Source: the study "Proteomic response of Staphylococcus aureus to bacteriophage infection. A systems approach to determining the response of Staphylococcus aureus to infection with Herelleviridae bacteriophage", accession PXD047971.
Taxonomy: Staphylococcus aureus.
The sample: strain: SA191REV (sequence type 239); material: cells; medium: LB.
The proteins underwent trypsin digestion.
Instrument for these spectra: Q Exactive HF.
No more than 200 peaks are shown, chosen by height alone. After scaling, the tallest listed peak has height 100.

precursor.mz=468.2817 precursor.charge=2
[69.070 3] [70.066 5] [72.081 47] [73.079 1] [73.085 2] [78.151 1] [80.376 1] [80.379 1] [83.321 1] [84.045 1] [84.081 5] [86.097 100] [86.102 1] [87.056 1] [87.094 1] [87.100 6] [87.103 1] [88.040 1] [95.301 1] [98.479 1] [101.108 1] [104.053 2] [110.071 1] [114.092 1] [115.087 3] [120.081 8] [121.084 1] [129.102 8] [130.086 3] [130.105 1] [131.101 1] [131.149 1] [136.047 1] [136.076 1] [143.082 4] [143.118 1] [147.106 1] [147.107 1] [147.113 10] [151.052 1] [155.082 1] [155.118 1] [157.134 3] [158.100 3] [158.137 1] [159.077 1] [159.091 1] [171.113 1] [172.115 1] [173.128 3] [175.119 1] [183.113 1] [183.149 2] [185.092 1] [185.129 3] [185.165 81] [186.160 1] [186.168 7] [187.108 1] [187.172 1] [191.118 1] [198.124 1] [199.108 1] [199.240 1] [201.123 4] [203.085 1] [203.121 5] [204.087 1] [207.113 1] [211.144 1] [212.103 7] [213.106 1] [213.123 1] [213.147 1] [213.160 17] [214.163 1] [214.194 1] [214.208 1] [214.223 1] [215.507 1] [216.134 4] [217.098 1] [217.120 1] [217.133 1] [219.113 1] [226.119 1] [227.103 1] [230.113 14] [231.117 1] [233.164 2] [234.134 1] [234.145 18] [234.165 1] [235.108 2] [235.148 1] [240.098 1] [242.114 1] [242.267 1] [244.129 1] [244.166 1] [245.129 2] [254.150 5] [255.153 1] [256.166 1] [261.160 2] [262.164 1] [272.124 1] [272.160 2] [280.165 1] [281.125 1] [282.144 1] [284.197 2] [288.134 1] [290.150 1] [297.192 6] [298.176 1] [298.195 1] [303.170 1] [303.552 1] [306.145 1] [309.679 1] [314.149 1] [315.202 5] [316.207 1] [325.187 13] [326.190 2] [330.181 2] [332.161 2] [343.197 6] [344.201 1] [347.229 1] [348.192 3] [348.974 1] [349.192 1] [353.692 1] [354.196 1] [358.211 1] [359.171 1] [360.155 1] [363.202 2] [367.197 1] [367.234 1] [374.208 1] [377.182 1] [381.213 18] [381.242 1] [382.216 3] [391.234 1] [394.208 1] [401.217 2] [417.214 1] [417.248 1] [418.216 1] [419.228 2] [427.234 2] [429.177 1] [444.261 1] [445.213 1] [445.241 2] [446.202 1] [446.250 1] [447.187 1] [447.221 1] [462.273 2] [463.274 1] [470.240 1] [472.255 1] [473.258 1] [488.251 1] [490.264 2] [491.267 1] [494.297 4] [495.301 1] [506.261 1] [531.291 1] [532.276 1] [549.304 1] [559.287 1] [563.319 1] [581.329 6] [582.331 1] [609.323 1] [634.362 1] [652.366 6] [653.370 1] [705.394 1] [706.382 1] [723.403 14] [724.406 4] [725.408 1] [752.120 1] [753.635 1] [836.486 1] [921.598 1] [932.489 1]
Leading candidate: VIAASLFSK
Confidence: near certain
Modified residues: none
Formula: C44H74N10O12
Theoretical neutral mass: 934.5488 Da
Share of listed intensity explained: 79%
Bond coverage: 8 of 8
Observed mass: 934.549 Da
Identified fragments:
- 72.081: Imm-V
- 73.085: Imm-V isotope
- 84.081: Imm-K-NH3
- 86.097: Imm-L/I
- 101.108: Imm-K
- 115.087: int(AA-CO)
- 120.081: Imm-F
- 121.084: Imm-F isotope
- 129.102: y1-H2O
- 130.086: y1-NH3
- 130.105: y1-H2O isotope
- 143.082: int(AA)
- 147.113: y1
- 157.134: int(IA-CO)
- 158.137: int(IA-CO) isotope
- 159.077: int(AS)
- 173.128: int(SL-CO)
- 183.113: int(SL-H2O)
- 185.129: int(IA)
- 185.165: a2
- 186.168: a2 isotope
- 187.172: a2 2nd isotope
- 201.123: int(SL)
- 207.113: int(FS-CO)
- 212.103: int(AAS-H2O)
- 213.106: int(AAS-H2O) isotope
- 213.160: b2
- 214.163: b2 isotope
- 216.134: y2-H2O
- 217.098: int(FS-H2O)
- 217.120: y2-NH3
- 230.113: int(AAS)
- 231.117: int(AAS) isotope
- 233.164: int(LF-CO)
- 234.145: y2
- 234.165: int(LF-CO) isotope
- 235.108: int(FS)
- 235.148: y2 isotope
- 254.150: int(ASL-H2O)
- 255.153: int(ASL-H2O) isotope
- 256.166: int(IAA)
- 261.160: int(LF)
- 262.164: int(LF) isotope
- 272.160: int(ASL)
- 284.197: b3
- 330.181: int(SLF-H2O)
- 343.197: int(IAAS)
- 344.201: int(IAAS) isotope
- 348.192: int(SLF)
- 349.192: int(SLF) isotope
- 353.692: y7-NH3²⁺
- 354.196: y7-NH3²⁺ isotope
- 363.202: y3-H2O
- 381.213: y3
- 382.216: y3 isotope
- 419.228: int(ASLF)
- 494.297: y4
- 495.301: y4 isotope
- 563.319: y5-H2O
- 581.329: y5
- 582.331: y5 isotope
- 634.362: y6-H2O
- 652.366: y6
- 653.370: y6 isotope
- 705.394: y7-H2O
- 706.382: y7-NH3
- 723.403: y7
- 724.406: y7 isotope
- 725.408: y7 2nd isotope
- 836.486: y8